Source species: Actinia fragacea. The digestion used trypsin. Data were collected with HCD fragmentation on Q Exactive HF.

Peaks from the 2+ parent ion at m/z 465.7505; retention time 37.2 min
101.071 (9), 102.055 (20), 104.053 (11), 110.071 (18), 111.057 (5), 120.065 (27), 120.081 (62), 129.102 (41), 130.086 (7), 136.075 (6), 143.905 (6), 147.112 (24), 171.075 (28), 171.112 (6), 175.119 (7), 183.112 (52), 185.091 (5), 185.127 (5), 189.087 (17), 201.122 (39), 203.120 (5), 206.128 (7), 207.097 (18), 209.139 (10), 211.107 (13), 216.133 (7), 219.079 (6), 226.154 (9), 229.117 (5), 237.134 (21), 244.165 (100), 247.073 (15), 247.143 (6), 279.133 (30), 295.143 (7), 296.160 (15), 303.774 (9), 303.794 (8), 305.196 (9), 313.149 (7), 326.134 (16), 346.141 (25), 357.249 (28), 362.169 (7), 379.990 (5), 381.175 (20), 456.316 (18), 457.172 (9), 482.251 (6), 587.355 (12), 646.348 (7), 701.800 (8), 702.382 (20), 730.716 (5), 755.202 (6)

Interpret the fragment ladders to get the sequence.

The precursor at m/z 465.7505 with charge 2+ has a neutral mass of 929.486 Da.

y series, C-terminal end first, starting from the mass of water plus a proton (19.018):
y1 147.112: +128.094 = K
y2 244.165: +97.053 = P
y3 357.249: +113.084 = L/I
y4 456.316: +99.067 = V
y5 587.355: +131.039 = M
y6 702.382: +115.027 = D
Taking the last y ion from MH+ leaves 228.11 = perhaps D + L/I, or E + V, or M + P (order unknown)

Combined: (228.11 Da)DMVLPK. These steps give only the mass of each gap. Each L may be isoleucine.

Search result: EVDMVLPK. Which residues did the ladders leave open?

228.11 Da is EV, whose residues add up to 228.111.
Total: 929.489 Da calculated, 929.486 Da from the precursor.

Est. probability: 99%
Interpreted peaks:
  147.112 y1
  244.165 y2
  357.249 y3
  456.316 y4
  587.355 y5
  702.382 y6
  229.117 b2
  129.102 y1-H2O
  130.086 y1-NH3
  226.154 y2-H2O
  211.107 b2-H2O
  326.134 b3-H2O
  457.172 b4-H2O
  102.055 a1
  201.122 a2
  346.141 internal VDM
  104.053 imm(M)